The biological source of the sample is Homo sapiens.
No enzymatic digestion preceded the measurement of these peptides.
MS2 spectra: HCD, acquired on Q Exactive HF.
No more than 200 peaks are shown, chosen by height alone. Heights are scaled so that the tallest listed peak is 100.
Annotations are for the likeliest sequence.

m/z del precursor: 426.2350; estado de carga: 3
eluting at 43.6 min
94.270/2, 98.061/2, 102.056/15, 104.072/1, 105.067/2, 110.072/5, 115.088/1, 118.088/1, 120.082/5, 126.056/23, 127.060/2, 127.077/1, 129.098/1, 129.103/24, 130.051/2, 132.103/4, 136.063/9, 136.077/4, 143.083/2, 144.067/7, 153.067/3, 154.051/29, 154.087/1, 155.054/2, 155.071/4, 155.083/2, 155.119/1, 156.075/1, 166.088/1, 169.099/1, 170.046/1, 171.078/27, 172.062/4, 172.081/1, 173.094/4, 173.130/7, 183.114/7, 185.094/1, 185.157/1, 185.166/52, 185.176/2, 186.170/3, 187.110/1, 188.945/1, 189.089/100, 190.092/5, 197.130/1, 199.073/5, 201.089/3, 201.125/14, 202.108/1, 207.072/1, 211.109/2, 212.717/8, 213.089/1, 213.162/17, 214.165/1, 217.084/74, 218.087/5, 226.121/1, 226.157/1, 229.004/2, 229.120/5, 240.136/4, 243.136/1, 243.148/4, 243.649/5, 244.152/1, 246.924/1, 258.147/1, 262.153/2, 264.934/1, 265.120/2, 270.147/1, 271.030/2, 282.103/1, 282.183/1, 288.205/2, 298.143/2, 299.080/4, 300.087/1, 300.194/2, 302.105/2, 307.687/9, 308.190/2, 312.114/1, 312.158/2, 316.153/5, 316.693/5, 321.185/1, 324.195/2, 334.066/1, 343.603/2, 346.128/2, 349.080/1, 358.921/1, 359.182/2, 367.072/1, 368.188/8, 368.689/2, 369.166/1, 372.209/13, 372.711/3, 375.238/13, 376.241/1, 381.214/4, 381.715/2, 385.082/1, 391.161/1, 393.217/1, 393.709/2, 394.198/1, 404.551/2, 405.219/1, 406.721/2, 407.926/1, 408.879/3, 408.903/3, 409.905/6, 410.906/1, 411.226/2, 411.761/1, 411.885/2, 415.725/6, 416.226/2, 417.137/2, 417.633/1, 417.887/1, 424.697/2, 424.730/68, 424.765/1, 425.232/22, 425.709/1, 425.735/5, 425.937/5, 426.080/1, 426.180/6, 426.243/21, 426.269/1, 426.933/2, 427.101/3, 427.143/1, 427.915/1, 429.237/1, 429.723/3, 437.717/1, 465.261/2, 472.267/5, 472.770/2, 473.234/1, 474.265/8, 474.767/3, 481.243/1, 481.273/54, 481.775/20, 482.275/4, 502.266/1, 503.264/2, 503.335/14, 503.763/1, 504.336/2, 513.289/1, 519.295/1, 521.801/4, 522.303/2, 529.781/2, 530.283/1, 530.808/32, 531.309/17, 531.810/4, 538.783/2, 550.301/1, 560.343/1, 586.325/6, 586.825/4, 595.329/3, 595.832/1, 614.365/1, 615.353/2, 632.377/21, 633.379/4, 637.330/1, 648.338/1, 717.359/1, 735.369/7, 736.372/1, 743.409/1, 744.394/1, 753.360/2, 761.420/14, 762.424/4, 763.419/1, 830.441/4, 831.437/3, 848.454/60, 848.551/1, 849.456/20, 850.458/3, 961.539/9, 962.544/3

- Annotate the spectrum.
  y1 +L 132.103; y2 +R 288.205; y3 +S 375.238; y4 +K 503.335; y5 +E 632.377; y5²⁺ 316.693; y6 +E 761.420; y6²⁺ 381.214; y7 +S 848.454; y8 +L 961.539; y8²⁺ 481.273; y8³⁺ 321.185; y9²⁺ +V 530.808; y10²⁺ +E 595.329; b2 +SE 217.084; b3 +V 316.153; b4 +L 429.237; y5-H2O 614.365; y5-NH3 615.353; y5-H2O²⁺ 307.687; y6-H2O 743.409; y6-NH3 744.394; y6-H2O²⁺ 372.209; y7-H2O 830.441; y7-H2O²⁺ 415.725; y8-H2O²⁺ 472.267; y9-H2O²⁺ 521.801; y10-H2O²⁺ 586.325; b2-H2O 199.073; b3-H2O 298.143; b4-H2O 411.226; a2 189.089; int. LS-CO 173.130; int. LS-H2O 183.114; int. VL-CO 185.166; int. LS 201.125; int. EV-H2O 211.109; int. VL 213.162; int. EV 229.120; int. EK-H2O 240.136; int. EK 258.147; int. VLS-H2O 282.183; int. VLS 300.194; int. SEE 346.128; imm E 102.056; int. VL-CO isotope 186.170; a2 isotope 190.092; int. VL isotope 214.165; b2 isotope 218.087; y5-H2O²⁺ isotope 308.190; y6-H2O²⁺ isotope 372.711; y3 isotope 376.241; y6²⁺ isotope 381.715; y7-H2O²⁺ isotope 416.226; y8-H2O²⁺ isotope 472.770; y8²⁺ isotope 481.775; y8²⁺ 2nd isotope 482.275; y4 isotope 504.336; y9-H2O²⁺ isotope 522.303; y9²⁺ isotope 531.309; y9²⁺ 2nd isotope 531.810; y10-H2O²⁺ isotope 586.825; y10²⁺ isotope 595.832; y5 isotope 633.379; y6 isotope 762.424; y6 2nd isotope 763.419; y7-H2O isotope 831.437; y7 isotope 849.456; y7 2nd isotope 850.458; y8 isotope 962.544

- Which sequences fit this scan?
  SEVLSEEKSRL (0.99)